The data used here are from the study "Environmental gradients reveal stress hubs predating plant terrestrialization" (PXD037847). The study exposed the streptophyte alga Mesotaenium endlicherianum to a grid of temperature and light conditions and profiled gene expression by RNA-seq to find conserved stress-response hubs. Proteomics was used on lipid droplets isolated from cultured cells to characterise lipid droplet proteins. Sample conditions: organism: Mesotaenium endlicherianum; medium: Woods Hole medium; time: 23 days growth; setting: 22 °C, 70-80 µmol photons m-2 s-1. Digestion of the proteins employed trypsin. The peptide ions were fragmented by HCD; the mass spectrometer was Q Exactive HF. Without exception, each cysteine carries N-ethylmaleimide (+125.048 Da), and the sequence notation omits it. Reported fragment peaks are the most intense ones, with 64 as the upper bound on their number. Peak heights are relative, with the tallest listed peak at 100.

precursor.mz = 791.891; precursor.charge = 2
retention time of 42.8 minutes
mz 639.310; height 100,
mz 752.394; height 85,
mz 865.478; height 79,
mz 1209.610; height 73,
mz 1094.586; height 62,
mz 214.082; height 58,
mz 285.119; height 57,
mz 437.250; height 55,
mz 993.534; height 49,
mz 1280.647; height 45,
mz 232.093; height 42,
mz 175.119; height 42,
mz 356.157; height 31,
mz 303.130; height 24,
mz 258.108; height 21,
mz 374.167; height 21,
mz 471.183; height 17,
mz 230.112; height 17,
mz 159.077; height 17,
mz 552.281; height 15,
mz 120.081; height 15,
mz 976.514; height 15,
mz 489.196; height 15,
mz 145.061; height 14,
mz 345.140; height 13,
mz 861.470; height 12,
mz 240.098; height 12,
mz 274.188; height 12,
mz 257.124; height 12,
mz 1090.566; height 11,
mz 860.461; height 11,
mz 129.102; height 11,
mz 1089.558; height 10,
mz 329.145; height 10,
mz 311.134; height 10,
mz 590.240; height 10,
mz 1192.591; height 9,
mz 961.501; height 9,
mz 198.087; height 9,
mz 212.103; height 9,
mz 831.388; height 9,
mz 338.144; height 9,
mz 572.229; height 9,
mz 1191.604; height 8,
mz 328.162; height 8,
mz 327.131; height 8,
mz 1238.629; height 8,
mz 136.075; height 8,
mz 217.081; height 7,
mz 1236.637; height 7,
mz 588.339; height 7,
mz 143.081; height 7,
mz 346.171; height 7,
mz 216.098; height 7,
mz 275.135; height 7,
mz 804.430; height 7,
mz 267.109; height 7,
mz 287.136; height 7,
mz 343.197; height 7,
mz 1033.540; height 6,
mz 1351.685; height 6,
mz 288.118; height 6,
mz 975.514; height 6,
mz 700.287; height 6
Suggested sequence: SGSAADTQVISEYVR
ID confidence: more likely than not
Other candidates: SGSAADTQIVSEYVR - less likely
Measured neutral mass: 1581.767 Da
Ions assigned for the leading candidate:
865.478,y7
1209.610,y10
1094.586,y9
214.082,b3-H2O
285.119,b4-H2O
437.250,y3
993.534,y8
1280.647,y11
232.093,b3
175.119,y1
356.157,b5-H2O
303.130,b4
258.108,internal AAD
374.167,b5
471.183,b6-H2O
230.112,internal TQ
159.077,internal SA
976.514,y8-NH3
489.196,b6
145.061,b2
345.140,internal DTQ
274.188,y2
590.240,b7
1192.591,y10-NH3
198.087,internal GSA-H2O
212.103,internal TQ-H2O
572.229,b7-H2O
1191.604,y10-H2O
327.131,internal DTQ-H2O
136.075,imm(Y)
217.081,internal DT
143.081,internal AA
346.171,a5
216.098,internal GSA
275.135,a4
287.136,internal GSAA
1351.685,y12
288.118,internal ADT
700.287,b8-H2O